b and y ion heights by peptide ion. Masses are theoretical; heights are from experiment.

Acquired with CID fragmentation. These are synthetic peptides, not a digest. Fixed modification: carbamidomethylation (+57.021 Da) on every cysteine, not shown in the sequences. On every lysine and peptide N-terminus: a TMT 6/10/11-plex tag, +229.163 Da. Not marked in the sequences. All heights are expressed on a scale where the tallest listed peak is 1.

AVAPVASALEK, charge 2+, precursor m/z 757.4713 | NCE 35
301.21 (0.28) [b1]
376.28 (0.18) [y1]
400.28 (0.49) [b2]
471.31 (0.58) [b3]
505.32 (0.13) [y2]
522.32 (0.02) [y8²⁺]
568.37 (0.03) [b4]
618.40 (0.11) [y3]
667.43 (0.12) [b5]
689.44 (0.09) [y4]
738.47 (0.10) [b6]
776.47 (0.16) [y5]
825.50 (0.06) [b7]
847.51 (0.18) [y6]
896.54 (0.06) [b8]
946.58 (0.05) [y7]
1009.62 (0.08) [b9]
1043.63 (1.00) [y8]
1114.67 (0.39) [y9]
1138.67 (0.14) [b10]
1213.74 (0.17) [y10]

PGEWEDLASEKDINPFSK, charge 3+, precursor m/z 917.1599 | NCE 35
376.28 (0.09) [y1]
384.24 (0.02) [b2]
463.31 (0.15) [y2]
513.29 (0.22) [b3]
610.38 (0.05) [y3]
699.37 (0.08) [b4]
703.92 (0.33) [y8²⁺]
707.43 (0.74) [y4]
768.45 (0.06) [y9²⁺]
811.96 (0.19) [y10²⁺]
821.47 (0.31) [y5]
828.41 (0.14) [b5]
847.48 (0.12) [y11²⁺]
850.95 (0.17) [b11²⁺]
904.02 (0.43) [y12²⁺]
908.46 (0.49) [b12²⁺]
934.56 (0.40) [y6]
943.44 (0.66) [b6]
961.54 (0.15) [y13²⁺]
965.00 (0.31) [b13²⁺]
1022.03 (1.00) [b14²⁺]
1026.06 (0.08) [y14²⁺]
1049.58 (0.12) [y7]
1056.52 (0.11) [b7]
1070.55 (0.06) [b15²⁺]
1119.10 (0.35) [y15²⁺]
1127.56 (0.13) [b8]
1144.09 (0.12) [b16²⁺]
1183.62 (0.05) [y16²⁺]
1187.60 (0.08) [b17²⁺]
1212.13 (0.05) [y17²⁺]
1214.59 (0.04) [b9]
1343.63 (0.11) [b10]
1406.84 (0.02) [y8]
1622.92 (0.02) [y10]
1815.92 (0.02) [b12]

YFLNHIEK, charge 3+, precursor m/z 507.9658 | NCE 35
309.70 (0.04) [y3²⁺]
376.28 (0.41) [y1]
378.23 (0.13) [y4²⁺]
393.23 (0.02) [b1]
435.26 (0.02) [y5²⁺]
452.75 (1.00) [b5²⁺]
491.80 (0.02) [y6²⁺]
505.32 (0.06) [y2]
540.30 (0.05) [b2]
565.33 (0.07) [y7²⁺]
573.81 (0.16) [b7²⁺]
618.40 (0.49) [y3]
653.39 (0.07) [b3]
755.46 (0.01) [y4]
767.43 (0.62) [b4]
904.49 (0.09) [b5]

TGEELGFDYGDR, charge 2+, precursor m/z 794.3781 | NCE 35
331.22 (0.02) [b1]
388.24 (0.02) [b2]
510.23 (0.80) [y4]
517.28 (0.09) [b3]
625.26 (0.02) [y5]
646.32 (0.15) [b4]
759.41 (0.09) [b5]
772.33 (0.08) [y6]
816.43 (0.05) [b6]
829.35 (0.06) [y7]
942.43 (0.13) [y8]
963.50 (0.07) [b7]
1071.47 (0.08) [y9]
1078.53 (1.00) [b8]
1200.52 (0.01) [y10]
1241.59 (0.05) [b9]
1257.54 (0.08) [y11]
1298.61 (0.02) [b10]
1413.64 (0.22) [b11]

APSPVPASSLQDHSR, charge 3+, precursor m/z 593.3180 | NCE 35
262.15 (0.01) [y2]
301.21 (0.02) [b1]
378.19 (0.01) [y6²⁺]
399.21 (0.05) [y3]
421.71 (0.01) [y7²⁺]
465.23 (0.05) [y8²⁺]
485.29 (0.15) [b3]
500.74 (0.01) [y9²⁺]
514.24 (0.06) [y4]
549.27 (1.00) [y10²⁺]
582.34 (0.03) [b4]
642.30 (0.11) [y5]
647.33 (0.01) [y12²⁺]
681.41 (0.75) [b5]
739.37 (0.04) [y14²⁺]
755.38 (0.06) [y6]
758.90 (0.02) [b13²⁺]
802.42 (0.03) [b14²⁺]
842.41 (0.06) [y7]
849.50 (0.02) [b7]
929.44 (0.07) [y8]
936.54 (0.01) [b8]
1000.48 (0.03) [y9]
1097.53 (0.17) [y10]

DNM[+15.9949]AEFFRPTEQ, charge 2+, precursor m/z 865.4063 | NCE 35
345.20 (0.44) [b1]
459.24 (0.22) [b2]
474.22 (0.33) [y4]
628.80 (0.33) [b8²⁺]
630.32 (0.22) [y5]
777.39 (0.11) [y6]
792.37 (1.00) [b11²⁺]
806.36 (0.33) [b5]
924.46 (0.78) [y7]
953.42 (0.11) [b6]
1053.50 (0.22) [y8]
1100.49 (0.11) [b7]
1124.54 (0.22) [y9]
1256.59 (0.11) [b8]
1385.62 (0.22) [y11]

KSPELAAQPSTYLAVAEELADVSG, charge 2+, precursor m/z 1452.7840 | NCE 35
587.43 (0.08) [b1]
674.46 (0.07) [b2]
690.33 (0.01) [y7]
866.49 (0.09) [b12²⁺]
900.56 (0.12) [b4]
923.03 (0.16) [b13²⁺]
958.55 (0.45) [b14²⁺]
1008.08 (0.23) [b15²⁺]
1013.64 (0.12) [b5]
1043.60 (0.18) [b16²⁺]
1084.68 (0.19) [b6]
1108.12 (0.19) [b17²⁺]
1155.71 (0.26) [b7]
1172.64 (0.49) [b18²⁺]
1173.60 (0.08) [y12]
1229.19 (0.27) [b19²⁺]
1264.70 (0.23) [b20²⁺]
1283.77 (1.00) [b8]
1322.22 (0.53) [b21²⁺]
1371.75 (0.35) [b22²⁺]
1380.83 (0.01) [b9]
1415.27 (0.14) [b23²⁺]
1467.86 (0.03) [b10]
1524.74 (0.01) [y15]
1568.90 (0.05) [b11]
1621.80 (0.03) [y16]
1731.97 (0.08) [b12]
1845.05 (0.11) [b13]
1916.09 (0.09) [b14]

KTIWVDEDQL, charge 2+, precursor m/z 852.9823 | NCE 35
543.86 (0.11) [b5²⁺]
587.43 (0.04) [b1]
601.37 (0.61) [b6²⁺]
665.89 (0.10) [b7²⁺]
688.48 (0.03) [b2]
723.41 (1.00) [b8²⁺]
787.43 (0.57) [b9²⁺]
801.56 (0.09) [b3]
904.40 (0.02) [y7]
987.64 (0.06) [b4]
1086.71 (0.07) [b5]
1201.73 (0.03) [b6]
1330.78 (0.02) [b7]
1445.80 (0.03) [b8]

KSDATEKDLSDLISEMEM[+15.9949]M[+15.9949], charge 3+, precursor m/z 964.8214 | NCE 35
313.09 (0.05) [y2]
442.13 (0.02) [y3]
481.29 (0.01) [b5²⁺]
545.81 (0.03) [b6²⁺]
573.17 (0.07) [y4]
587.43 (0.08) [b1]
674.46 (0.01) [b2]
702.21 (0.13) [y5]
724.44 (0.06) [b7²⁺]
781.95 (0.52) [b8²⁺]
789.49 (0.19) [b3]
838.50 (0.08) [b9²⁺]
860.52 (0.67) [b4]
882.01 (0.29) [b10²⁺]
901.92 (0.23) [y13²⁺]
902.33 (0.06) [y7]
939.52 (0.43) [b11²⁺]
996.07 (0.47) [b12²⁺]
1015.41 (0.07) [y8]
1016.97 (0.02) [y15²⁺]
1052.49 (1.00) [y16²⁺]
1090.61 (0.03) [b6]
1096.12 (0.16) [b14²⁺]
1160.65 (0.57) [b15²⁺]
1217.47 (0.06) [y10]
1226.17 (0.42) [b16²⁺]
1290.69 (0.53) [b17²⁺]
1330.56 (0.04) [y11]
1364.21 (0.14) [b18²⁺]
1447.87 (0.03) [b7]
1562.90 (0.01) [b8]

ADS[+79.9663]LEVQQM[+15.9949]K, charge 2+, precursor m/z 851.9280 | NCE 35
301.21 (0.14) [b1]
376.28 (0.32) [y1]
416.23 (1.00) [b2]
523.31 (0.18) [y2]
560.82 (0.02) [y7²⁺]
583.23 (0.05) [b3]
644.31 (0.02) [y8²⁺]
651.37 (0.24) [y3]
696.32 (0.05) [b4]
701.83 (0.03) [y9²⁺]
779.43 (0.72) [y4]
825.36 (0.51) [b5]
878.50 (0.29) [y5]
924.43 (0.45) [b6]
1007.54 (0.22) [y6]
1052.49 (0.21) [b7]
1120.62 (0.48) [y7]
1180.54 (0.15) [b8]
1287.62 (0.40) [y8]
1327.58 (0.10) [b9]
1402.65 (0.05) [y9]